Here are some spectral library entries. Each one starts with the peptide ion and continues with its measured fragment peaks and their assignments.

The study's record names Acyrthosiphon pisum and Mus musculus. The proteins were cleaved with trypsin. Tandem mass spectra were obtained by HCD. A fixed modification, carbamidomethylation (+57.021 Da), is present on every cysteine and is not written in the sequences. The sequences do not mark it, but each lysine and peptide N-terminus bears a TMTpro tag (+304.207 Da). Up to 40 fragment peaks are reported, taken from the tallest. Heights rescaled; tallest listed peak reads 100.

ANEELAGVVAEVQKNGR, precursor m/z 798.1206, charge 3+
110.071 5
114.128 5
120.081 5
124.348 5
175.119 5 y1+
230.170 12
305.214 6 intact tag
376.252 9 b1+
431.236 7
466.754 5
490.295 5 b2+
495.265 5
619.337 10 b3+
652.882 5 y9++
748.380 29 b4+
778.485 4 y4+
792.447 6 p-NH3+++
861.464 14 b5+
906.545 7 y5+
932.504 10 b6+
989.523 20 b7+
1005.613 8 y6+
1009.555 6
1082.596 8
1088.592 10 b8+
1109.606 10
1110.106 19
1116.108 5
1116.609 14
1118.115 29
1118.615 100
1132.614 5
1134.657 9 y7+
1188.666 5 y8-NH3+
1205.693 18 y8+
1304.758 18 y9+
1460.851 14 y11+
1531.888 10 y12+
1532.891 11 y12+ iso1
1645.977 4
Confidence: 99%

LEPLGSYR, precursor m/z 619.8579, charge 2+
110.071 14
120.081 5
136.076 12 imm. Y
158.092 7 y1-NH3+
175.119 23 y1+
230.170 13
305.215 11 intact tag
321.156 5 y2-NH3+
335.150 15
388.288 6
418.299 9 b1+
434.257 9
507.273 6
547.341 22 b2+
561.835 10
571.368 8
675.347 10 y6-NH3+
692.373 45 y6+
735.385 19
757.479 5 b4+
814.500 5 b5+
821.415 7 y7+
842.953 4
848.464 11
849.961 5
850.462 10
850.963 18
851.464 22
901.532 5 b6+
961.548 4
966.541 5
967.545 7
1009.541 8
1065.564 10
1066.564 15
1077.571 21
1081.583 16
1082.586 49
1083.588 100
1112.587 5
Confidence: 99%

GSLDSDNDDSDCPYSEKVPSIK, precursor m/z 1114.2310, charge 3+
138.055 4
173.150 5
178.053 11
210.025 7
230.170 23
305.215 13 intact tag
362.236 5 b1+
388.288 7
449.268 6 b2+
451.320 25 y1+
562.353 8 b3+
564.405 8 y2+
593.374 5
640.434 5 y6++
651.436 5 y3+
677.380 25 b4+
694.351 4
748.490 100 y4+
764.412 5 b5+
847.558 13 y5+
878.529 8 y10++
879.438 15 b6+
958.543 7 y11++
993.483 4 b7+
1008.570 6 internal PYSEKV
1082.500 4
1105.541 5
1108.510 7 b8+
1108.892 4
1168.602 4
1223.535 12 b9+
1247.564 11 b17++
1283.602 5
1297.097 10 b18++
1297.600 17 b18++ iso1
1425.595 16 b11+
1584.777 6
1590.773 5
1593.282 7
1593.782 24
Confidence: 99%

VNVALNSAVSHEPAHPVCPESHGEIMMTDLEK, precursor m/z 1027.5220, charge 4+
110.071 100 imm. H
178.053 33
210.026 18
230.171 25
305.215 16 intact tag
404.284 21 b1+
451.321 50 y1+
492.794 17
501.800 16
518.327 17 b2+
528.313 13
580.364 37 y2+
617.395 28 b3+
688.432 47 b4+
689.893 13 b11-H2O++
690.394 16 b11-H2O++ iso1
693.448 42 y3+
763.419 45 b12++
763.921 58 b12++ iso1
801.517 27 b5+
808.475 30 y4+
847.465 14 b14++
902.499 19
909.522 48 y5+
915.560 13 b6+
915.994 23 b15++
916.496 40 b15++ iso1
942.134 37
979.830 15
980.163 32
1023.508 13
1040.564 35 y6+
1073.631 19 b8+
1139.550 35
1171.605 31 y7+
1172.698 19 b9+
1259.730 17 b10+
1292.126 27
1318.658 17
1471.757 14
Confidence: 99%